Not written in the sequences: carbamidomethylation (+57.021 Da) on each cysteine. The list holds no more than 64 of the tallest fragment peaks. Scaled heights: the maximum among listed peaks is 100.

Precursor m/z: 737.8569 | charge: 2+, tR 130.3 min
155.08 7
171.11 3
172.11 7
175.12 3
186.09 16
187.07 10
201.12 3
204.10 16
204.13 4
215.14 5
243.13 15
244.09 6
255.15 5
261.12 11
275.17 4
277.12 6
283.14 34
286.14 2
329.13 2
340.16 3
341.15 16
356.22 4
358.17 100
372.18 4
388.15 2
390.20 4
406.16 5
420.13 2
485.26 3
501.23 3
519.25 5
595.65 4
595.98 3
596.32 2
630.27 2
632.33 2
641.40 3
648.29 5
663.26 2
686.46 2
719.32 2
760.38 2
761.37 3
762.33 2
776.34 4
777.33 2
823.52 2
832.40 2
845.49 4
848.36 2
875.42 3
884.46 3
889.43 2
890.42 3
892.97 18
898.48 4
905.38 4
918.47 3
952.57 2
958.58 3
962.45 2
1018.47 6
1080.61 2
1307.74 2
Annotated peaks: 155.08 = int(PG), 186.09 = y2-H2O, 187.07 = y2-NH3, 204.10 = y2, 215.14 = a2, 243.13 = b2, 244.09 = y3-NH3, 261.12 = y3, 277.12 = int(EF), 283.14 = int(PGQ), 340.16 = y4-H2O, 341.15 = y4-NH3, 356.22 = b3, 358.17 = y4, 372.18 = int(EIE), 388.15 = int(EFE-H2O), 390.20 = int(IEF), 406.16 = int(EFE), 485.26 = b4, 519.25 = int(EIEF), 632.33 = b5, 761.37 = b6, 890.42 = b7, 1018.47 = b9
Proposed peptide: LEIEFEEAGVPGQG (firm)
Elemental formula: C65H99N15O24; Error: +0.3 ppm; Bond coverage: 10 of 13; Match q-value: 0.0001; Protein: RNA-binding protein Hfq (hfq, O66512); Residues: 67-80; Measured neutral mass: 1473.699 Da; Order not shown by the fragments: L1-E2, A8-G9, Q13-G14

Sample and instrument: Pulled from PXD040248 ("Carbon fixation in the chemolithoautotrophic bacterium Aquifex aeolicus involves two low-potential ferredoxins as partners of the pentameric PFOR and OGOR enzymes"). The sample derives from Aquifex aeolicus. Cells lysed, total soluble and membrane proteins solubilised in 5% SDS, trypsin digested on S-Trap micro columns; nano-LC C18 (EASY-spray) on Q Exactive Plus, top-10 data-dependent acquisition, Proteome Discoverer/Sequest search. The sample: strain: VF5; material: cells; medium: SME mineral medium with thiosulfate under H2/CO2; time: late exponential phase; extract: total protein extract (5% SDS), S-Trap digestion. Cleaved with trypsin. Method used for fragmentation: HCD.